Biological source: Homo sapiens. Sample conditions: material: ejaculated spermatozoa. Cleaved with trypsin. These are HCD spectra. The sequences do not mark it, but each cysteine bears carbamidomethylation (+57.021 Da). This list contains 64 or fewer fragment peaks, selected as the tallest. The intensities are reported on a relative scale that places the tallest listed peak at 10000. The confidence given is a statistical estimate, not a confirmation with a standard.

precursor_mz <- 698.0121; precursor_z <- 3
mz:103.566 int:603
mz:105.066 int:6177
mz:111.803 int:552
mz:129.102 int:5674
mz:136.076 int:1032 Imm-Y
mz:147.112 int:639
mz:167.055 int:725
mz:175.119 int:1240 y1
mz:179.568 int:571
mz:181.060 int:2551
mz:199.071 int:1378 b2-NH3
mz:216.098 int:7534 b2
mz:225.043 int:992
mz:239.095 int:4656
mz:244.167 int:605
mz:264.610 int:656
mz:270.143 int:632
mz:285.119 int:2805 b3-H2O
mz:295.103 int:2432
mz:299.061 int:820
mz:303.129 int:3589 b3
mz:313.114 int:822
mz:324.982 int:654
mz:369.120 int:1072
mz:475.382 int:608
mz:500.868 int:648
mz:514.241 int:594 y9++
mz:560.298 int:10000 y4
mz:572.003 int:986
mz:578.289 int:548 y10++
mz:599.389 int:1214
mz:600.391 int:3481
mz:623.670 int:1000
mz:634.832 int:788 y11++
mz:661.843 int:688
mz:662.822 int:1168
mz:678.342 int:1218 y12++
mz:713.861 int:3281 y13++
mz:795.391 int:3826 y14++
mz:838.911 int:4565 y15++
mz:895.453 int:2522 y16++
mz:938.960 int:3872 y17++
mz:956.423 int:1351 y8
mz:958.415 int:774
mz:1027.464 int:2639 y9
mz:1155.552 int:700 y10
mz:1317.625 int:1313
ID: SQSLSYASLKAGSHDPKCR, probability 99%
Modified residues: only the fixed ones; Calculated mass: 2091.0167 Da; Precursor error: -1.1 ppm; Share of listed intensity explained: 56%; Backbone bonds with an ion: 12 of 18; Source protein: A-kinase anchor protein 4 (AKAP4, Q5JQC9); Observed mass: 2091.014 Da